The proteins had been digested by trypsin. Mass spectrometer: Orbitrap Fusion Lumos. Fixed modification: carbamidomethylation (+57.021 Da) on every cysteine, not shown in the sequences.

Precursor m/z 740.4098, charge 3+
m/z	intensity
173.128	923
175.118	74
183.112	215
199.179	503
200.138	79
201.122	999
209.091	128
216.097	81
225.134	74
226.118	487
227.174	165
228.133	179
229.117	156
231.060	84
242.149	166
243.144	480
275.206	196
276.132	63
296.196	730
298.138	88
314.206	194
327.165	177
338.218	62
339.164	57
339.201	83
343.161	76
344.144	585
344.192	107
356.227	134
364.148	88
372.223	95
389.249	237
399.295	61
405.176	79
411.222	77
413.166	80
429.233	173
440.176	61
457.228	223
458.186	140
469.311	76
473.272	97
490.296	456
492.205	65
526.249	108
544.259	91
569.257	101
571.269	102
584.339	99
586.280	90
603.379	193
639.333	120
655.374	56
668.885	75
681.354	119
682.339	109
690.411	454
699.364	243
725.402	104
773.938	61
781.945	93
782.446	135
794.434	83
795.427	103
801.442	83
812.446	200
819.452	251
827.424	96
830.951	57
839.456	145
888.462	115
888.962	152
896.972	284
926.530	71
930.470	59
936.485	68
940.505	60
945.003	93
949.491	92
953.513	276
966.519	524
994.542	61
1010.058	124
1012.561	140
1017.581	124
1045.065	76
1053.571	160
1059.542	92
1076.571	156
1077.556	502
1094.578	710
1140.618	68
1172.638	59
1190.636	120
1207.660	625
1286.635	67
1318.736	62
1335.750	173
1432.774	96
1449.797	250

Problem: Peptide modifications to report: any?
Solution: No, nothing to report.

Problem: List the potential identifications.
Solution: ISIIDDINKIQFESITNKK
Estimated probability: 0.99

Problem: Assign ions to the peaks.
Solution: 173.13: a2 | 183.11: b2-H2O | 199.18: int. II-CO | 200.14: int. IN-CO | 201.12: b2 | 216.10: int. TN | 227.17: int. II | 228.13: int. IN | 229.12: int. ID | 231.06: int. DD | 242.15: int. IQ | 243.14: int. NK | 275.21: y2 | 276.13: int. QF | 296.20: b3-H2O | 314.21: b3 | 343.16: int. DIN | 344.14: int. IDD | 344.19: int. TNK | 356.23: int. INK | 364.15: int. FES | 372.22: y3-NH3 | 389.25: y3 | 405.18: int. QFE | 429.23: int. SIID | 457.23: int. IIDD | 458.19: int. DDIN | 469.31: int. INKI | 473.27: y4-NH3 | 490.30: y4 | 492.21: int. QFES | 603.38: y5 | 639.33: b6-H2O | 690.41: y6 | 725.40: y12^2+ | 781.95: y13^2+ | 782.45: y13^2+ isotope | 801.44: y7-H2O | 819.45: y7 | 830.95: y14-NH3^2+ | 839.46: y14^2+ | 888.46: y15-NH3^2+ | 888.96: y15-NH3^2+ isotope | 896.97: y15^2+ | 945.00: y16-NH3^2+ | 949.49: y8-NH3 | 953.51: y16^2+ | 966.52: y8 | 994.54: b9-H2O | 1010.06: y17^2+ | 1012.56: b9 | 1045.07: y18-NH3^2+ | 1053.57: y18^2+ | 1076.57: y9-H2O | 1077.56: y9-NH3 | 1094.58: y9 | 1190.64: y10-NH3 | 1207.66: y10 | 1318.74: y11-NH3 | 1335.75: y11 | 1432.77: y12-NH3 | 1449.80: y12

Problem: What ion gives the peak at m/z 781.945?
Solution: The peak at m/z 781.945 is assigned to y13^2+, which represents the last 13 residues (INKIQFESITNKK), charge 2+.

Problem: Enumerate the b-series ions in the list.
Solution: b2, b3 and b9.